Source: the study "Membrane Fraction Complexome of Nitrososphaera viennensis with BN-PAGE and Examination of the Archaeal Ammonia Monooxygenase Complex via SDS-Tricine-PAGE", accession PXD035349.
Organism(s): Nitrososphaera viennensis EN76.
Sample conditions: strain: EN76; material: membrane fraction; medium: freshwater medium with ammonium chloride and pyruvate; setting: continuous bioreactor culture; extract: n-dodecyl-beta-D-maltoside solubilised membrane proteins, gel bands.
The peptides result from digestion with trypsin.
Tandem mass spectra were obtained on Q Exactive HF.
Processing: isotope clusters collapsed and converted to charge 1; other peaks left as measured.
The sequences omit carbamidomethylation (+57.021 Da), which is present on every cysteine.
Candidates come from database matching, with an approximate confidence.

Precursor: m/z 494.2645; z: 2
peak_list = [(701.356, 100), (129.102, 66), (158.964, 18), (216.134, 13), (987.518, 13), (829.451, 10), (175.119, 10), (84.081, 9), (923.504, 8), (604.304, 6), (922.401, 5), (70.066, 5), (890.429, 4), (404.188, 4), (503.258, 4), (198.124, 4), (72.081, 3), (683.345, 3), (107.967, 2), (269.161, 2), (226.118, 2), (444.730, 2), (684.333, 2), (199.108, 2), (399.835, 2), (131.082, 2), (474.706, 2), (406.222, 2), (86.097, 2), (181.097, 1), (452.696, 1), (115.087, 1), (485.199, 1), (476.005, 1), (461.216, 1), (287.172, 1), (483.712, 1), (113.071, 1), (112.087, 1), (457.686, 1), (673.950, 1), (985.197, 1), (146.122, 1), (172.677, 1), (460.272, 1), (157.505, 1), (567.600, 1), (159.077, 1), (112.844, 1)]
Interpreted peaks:
m/z 70.066: Imm-P
m/z 72.081: Imm-V
m/z 84.081: Imm-K-NH3
m/z 112.087: Imm-R-NH3
m/z 131.082: a2
m/z 159.077: b2
m/z 175.119: y1
m/z 181.097: PT-H2O internal
m/z 198.124: SK-H2O internal
m/z 199.108: PT internal
m/z 216.134: SK internal
m/z 269.161: b3-H2O
m/z 287.172: b3
m/z 404.188: y4
m/z 406.222: y8-H2O 2+
m/z 503.258: y5
m/z 604.304: y6
m/z 683.345: y7-H2O
m/z 684.333: y7-NH3
m/z 701.356: y7
m/z 829.451: y8
m/z 987.518: parent
Peptide call: ASKPTVGGDR
Confidence: 99%
Other contenders: none in contention
Mods: none
Calculated mass: 986.5145 Da
Share of listed intensity explained: 60%
Cleavages seen: 6 of 9
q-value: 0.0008
Cleavage: one end was not made by the enzyme
Stretches of unproven order: A1-S2, G7-D9